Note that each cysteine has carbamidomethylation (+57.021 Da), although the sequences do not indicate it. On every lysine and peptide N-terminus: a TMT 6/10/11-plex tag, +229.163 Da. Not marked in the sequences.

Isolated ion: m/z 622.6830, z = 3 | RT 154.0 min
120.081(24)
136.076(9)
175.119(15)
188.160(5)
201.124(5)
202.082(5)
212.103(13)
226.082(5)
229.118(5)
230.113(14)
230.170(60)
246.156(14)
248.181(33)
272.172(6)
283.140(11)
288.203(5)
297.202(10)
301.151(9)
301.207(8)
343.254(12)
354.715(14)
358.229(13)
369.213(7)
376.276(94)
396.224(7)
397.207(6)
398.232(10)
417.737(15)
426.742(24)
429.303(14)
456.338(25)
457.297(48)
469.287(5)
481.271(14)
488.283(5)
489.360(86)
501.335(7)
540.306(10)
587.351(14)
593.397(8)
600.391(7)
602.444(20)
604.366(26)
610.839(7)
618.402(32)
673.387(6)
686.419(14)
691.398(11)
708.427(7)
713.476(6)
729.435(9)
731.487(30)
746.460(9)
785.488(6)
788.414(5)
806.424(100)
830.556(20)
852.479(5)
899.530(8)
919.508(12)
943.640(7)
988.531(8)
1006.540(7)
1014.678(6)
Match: AGVFSDLSNQELK 99%
Elemental formula: C77[13C]8H138N18[15N]2O26 | Theoretical neutral mass: 1865.0300 Da | Error: -1.5 ppm | Matched intensity: 56% | Bonds covered: 12 of 12 | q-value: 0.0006 | From protein: Diamine oxidase [copper-containing] (AOC1, P19801) | Position in protein: 30-42 | Measured neutral mass: 1865.027 Da | Stretches of unproven order: none
Identified fragments: 120.081 imm. F, 201.124 internal LS, 202.082 internal SN, 229.118 internal DL, 230.170 tag ion, 301.207 b1+, 358.229 b2+, 376.276 y1+, 429.303 a3+, 457.297 b3+, 489.360 y2+, 600.391 y3-H2O+, 604.366 b4+, 618.402 y3+, 673.387 b5-H2O+, 691.398 b5+, 729.435 y4-NH3+, 746.460 y4+, 788.414 b6-H2O+, 806.424 b6+, 919.508 b7+, 988.531 b8-H2O+, 1006.540 b8+

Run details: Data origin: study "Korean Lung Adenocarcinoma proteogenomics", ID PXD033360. Sample source (organism): Homo sapiens. Digested with trypsin. Fragmentation by HCD; spectra measured on Q Exactive.